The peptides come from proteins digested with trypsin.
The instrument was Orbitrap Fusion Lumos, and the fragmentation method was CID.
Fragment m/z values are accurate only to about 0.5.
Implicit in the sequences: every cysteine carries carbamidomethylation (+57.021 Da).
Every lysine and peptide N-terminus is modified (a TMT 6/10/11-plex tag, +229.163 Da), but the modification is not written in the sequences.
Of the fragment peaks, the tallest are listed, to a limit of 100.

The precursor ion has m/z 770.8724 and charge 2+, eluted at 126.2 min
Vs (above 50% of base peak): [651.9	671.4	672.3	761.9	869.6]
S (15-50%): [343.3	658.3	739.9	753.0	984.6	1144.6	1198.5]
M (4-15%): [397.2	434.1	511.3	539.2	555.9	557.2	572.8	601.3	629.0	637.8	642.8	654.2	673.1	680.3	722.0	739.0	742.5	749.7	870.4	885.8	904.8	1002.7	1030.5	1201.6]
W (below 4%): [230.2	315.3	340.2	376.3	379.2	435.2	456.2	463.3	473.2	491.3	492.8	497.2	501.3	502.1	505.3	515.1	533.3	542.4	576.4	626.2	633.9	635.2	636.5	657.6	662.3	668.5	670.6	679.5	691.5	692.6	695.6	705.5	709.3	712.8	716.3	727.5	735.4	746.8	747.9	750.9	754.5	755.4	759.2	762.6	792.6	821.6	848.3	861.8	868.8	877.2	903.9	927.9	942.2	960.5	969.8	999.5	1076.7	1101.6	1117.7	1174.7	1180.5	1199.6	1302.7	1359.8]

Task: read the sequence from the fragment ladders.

Since the precursor at m/z 770.8724 has charge 2+, its neutral mass is 1539.730 Da.

We read the y series from the C-terminus, starting from water plus a proton (19.018):
y ion 340.2: +321.2 = an unread stretch
y ion 397.2: +57.0 = G
y ion 557.2: +160.0 = C(+57.02)
y ion 672.3: +115.1 = D
y ion 1030.5: +358.2 = an unread stretch
y ion 1198.5: +168.0 = tentatively A + P, order unknown
How far from the last y ion to MH+? 342.2 = L/I with the terminal +229.16

b ladder, starting at 1.007 for a proton, read from the N-terminus:
b1 343.3: +342.3 = L/I with the terminal +229.16
b3 511.3: +168.0 = tentatively A + P, order unknown
b4 671.4: +160.1 = C(+57.02)
b6 869.6: +198.2 = tentatively P + T, or V + V, order unknown
b7 984.6: +115.0 = D
b8 1144.6: +160.0 = C(+57.02)
b9 1201.6: +57.0 = G
b10 1302.7: +101.1 = T
Going from the last b ion to the whole peptide (MH+ minus water): 220.0 = tentatively G + Y, order unknown

Putting the steps together: L[gap 168.0]C[gap 198.2]DCGT[gap 220.0]. This is not a full sequence. I and L are not distinguished.

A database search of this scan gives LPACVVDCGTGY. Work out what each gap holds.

168.0: PA, 168.090 by calculation
198.2: VV, 198.137 by calculation
220.0: GY, 220.085 by calculation
Total: 1539.726 Da calculated, 1539.730 Da from the precursor.

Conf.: 0.99
Matched peaks: 315.3 [a1] | 340.2 [y3] | 343.3 [b1] | 379.2 [y4-H2O] | 397.2 [y4] | 511.3 [b3] | 539.2 [y5-H2O] | 557.2 [y5] | 654.2 [y6-H2O] | 671.4 [b4] | 672.3 [y6] | 673.1 [y6 isotope] | 742.5 [a5] | 761.9 [parent-H2O++] | 869.6 [b6] | 984.6 [b7] | 1030.5 [y9] | 1144.6 [b8] | 1180.5 [y11-H2O] | 1198.5 [y11] | 1199.6 [y11 isotope] | 1201.6 [b9] | 1302.7 [b10]